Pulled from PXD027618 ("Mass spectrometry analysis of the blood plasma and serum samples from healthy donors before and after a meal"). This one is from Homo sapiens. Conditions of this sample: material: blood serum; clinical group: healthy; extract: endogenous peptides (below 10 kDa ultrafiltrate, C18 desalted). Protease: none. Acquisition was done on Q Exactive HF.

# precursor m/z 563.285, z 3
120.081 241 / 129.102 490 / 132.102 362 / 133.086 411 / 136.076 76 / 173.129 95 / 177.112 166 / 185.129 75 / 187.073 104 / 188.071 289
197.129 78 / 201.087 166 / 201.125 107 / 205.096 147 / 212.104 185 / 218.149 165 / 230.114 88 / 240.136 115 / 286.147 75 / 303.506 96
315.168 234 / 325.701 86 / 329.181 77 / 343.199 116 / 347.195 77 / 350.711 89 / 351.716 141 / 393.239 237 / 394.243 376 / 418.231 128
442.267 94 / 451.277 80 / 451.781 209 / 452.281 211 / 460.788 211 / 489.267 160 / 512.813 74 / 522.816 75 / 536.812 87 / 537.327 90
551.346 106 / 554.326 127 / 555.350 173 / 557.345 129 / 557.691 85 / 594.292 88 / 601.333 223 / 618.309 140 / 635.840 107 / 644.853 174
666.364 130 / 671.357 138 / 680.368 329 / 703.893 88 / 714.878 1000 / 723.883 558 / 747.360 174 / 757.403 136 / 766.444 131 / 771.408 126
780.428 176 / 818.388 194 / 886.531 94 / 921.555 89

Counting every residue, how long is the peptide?
It has 17 residues.

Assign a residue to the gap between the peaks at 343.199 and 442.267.
Here the gap is 99.068, a match for valine (V) with its residue mass of 99.068.

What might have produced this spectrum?
ASALVEGEIAEEAAEKA
Conf.: 99%

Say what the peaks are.
- 201.125: y2-NH3
- 212.104: b3-H2O
- 218.149: y2
- 230.114: b3
- 329.181: y3-H2O
- 343.199: b4
- 347.195: y3
- 418.231: y4
- 442.267: b5
- 489.267: y5
- 618.309: y6
- 747.360: y7
- 818.388: y8

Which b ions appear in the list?
b3, b4 and b5.

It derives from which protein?
Caveolae-associated protein 2 (CAVIN2, O95810), residues 343 to 359.